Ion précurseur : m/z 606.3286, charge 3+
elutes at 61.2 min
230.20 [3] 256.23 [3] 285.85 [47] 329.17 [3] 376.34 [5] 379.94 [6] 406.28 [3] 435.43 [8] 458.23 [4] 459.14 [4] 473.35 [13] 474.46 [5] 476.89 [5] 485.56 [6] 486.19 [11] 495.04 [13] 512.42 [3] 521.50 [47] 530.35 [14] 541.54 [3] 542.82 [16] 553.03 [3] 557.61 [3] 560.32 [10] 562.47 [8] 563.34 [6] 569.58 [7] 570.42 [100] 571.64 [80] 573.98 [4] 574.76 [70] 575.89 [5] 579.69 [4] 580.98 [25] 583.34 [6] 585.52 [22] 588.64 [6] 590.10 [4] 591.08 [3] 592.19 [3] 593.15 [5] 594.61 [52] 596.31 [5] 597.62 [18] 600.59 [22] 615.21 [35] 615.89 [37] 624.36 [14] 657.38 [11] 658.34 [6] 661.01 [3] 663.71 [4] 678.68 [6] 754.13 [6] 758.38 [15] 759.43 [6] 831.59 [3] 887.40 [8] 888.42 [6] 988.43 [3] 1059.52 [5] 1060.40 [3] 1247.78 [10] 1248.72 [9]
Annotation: 570.42 is y(3); 285.85 is y(3)^2+; 521.50 is b(9)-H2O^2+ or y(8)-H2O^2+; 615.21 is b(11)-H2O^2+; 580.98 is y(9)^2+ or b(10)^2+; 600.59 is p-H2O^3+; 758.38 is b(6); 530.35 is y(8)^2+ or b(9)^2+; 624.36 is b(11)^2+; 495.04 is b(8)^2+; 473.35 is y(2); 657.38 is b(5) or y(4); 1247.78 is b(11); 560.32 is b(4); 1248.72 is b(11) isotope; 887.40 is b(7); 759.43 is b(6) isotope; 376.34 is y(1); 474.46 is y(2) isotope; 459.14 is b(3); 988.43 is b(8)
First choice: (tmt)-GGDTPTETATSPPK(tmt) (99%)
Modified residues: a TMT 6/10/11-plex tag on the N-terminus and a TMT 6/10/11-plex tag on K14 | Formula: C72[13C]8H131N17[15N]2O28 | Error: +1.1 ppm | Share of listed intensity explained: 47% | Bonds covered: 8 of 13 | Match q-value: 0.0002 | Protein match: UNC93-like protein MFSD11 (PAPYR_5338, A0ABQ8UHV2) | Residues whose order the peaks leave open: G1-D3, P5-T6, A9-S11

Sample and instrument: The material is from Paratrimastix pyriformis. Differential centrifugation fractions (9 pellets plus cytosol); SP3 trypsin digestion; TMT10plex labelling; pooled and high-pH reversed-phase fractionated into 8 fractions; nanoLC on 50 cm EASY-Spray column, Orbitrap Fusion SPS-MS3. Experimental condition: material: cells; tmt channels: differential centrifugation subcellular fractions (LOPIT). Digestion protease: trypsin. Fragmentation by CID; spectra measured on Orbitrap Fusion. Fragment masses are of low resolution, good to about 0.5 m/z.